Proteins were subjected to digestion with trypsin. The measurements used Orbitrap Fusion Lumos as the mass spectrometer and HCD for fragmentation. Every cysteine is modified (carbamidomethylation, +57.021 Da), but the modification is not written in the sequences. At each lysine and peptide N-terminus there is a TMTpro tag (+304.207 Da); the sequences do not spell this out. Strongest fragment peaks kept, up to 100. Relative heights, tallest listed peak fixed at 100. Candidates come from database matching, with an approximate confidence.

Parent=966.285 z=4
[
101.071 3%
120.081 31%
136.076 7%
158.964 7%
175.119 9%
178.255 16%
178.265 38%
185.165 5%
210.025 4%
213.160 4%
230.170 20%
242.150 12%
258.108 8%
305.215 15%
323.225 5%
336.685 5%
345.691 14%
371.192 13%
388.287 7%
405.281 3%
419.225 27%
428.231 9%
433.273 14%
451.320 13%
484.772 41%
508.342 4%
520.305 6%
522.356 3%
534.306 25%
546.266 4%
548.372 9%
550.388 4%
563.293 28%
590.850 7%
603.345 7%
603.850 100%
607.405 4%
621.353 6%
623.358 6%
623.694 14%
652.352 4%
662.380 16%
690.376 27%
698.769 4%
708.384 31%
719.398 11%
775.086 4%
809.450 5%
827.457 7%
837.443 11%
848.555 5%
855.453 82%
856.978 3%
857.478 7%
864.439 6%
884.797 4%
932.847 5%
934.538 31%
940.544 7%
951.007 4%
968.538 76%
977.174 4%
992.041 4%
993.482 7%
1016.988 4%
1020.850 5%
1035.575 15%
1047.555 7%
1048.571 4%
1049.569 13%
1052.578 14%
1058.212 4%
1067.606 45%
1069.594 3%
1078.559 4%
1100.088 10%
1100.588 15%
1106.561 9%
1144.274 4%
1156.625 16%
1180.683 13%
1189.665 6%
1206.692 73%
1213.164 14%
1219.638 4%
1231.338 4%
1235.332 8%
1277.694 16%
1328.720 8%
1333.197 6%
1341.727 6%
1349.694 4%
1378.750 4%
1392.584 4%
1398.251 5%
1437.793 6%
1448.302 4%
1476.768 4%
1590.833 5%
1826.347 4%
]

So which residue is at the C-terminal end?
R, that is, arginine.

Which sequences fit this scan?
- QSTSFLVLQEILESDGKGDPNKPSGFR | 0.99

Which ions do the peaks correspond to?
[(175.119, "y1"), (563.293, "y5"), (1206.692, "y8"), (603.850, "y8^2"), (1378.750, "y10"), (934.538, "y12^2"), (623.358, "y12^3"), (992.041, "y13^2"), (1035.575, "y14^2"), (1100.088, "y15^2"), (1156.625, "y16^2"), (1213.164, "y17^2"), (1277.694, "y18^2"), (1341.727, "y19^2"), (1398.251, "y20^2"), (433.273, "b1"), (520.305, "b2"), (621.353, "b3"), (708.384, "b4"), (855.453, "b5"), (968.538, "b6"), (1067.606, "b7"), (1180.683, "b8"), (1437.793, "b10"), (1328.720, "b19^2"), (546.266, "y5-17"), (1189.665, "y8-17"), (652.352, "y9-18^2"), (1333.197, "y19-17^2"), (603.345, "b3-18"), (690.376, "b4-18"), (837.443, "b5-18"), (405.281, "a1"), (827.457, "a5"), (940.544, "a6"), (185.165, "int. LV-28"), (213.160, "int. LV"), (242.150, "int. LQ"), (258.108, "int. QE"), (371.192, "int. LQE"), (662.380, "int. DGKG"), (101.071, "Q immonium"), (120.081, "F immonium"), (305.215, "tag ion"), (1100.588, "y15^2+i")]

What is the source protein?
PDZ and LIM domain protein 1 (Pdlim1, O70400), residues 210 to 236.

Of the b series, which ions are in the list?
b1, b2, b3, b4, b5, b6, b7, b8, b10 and b19.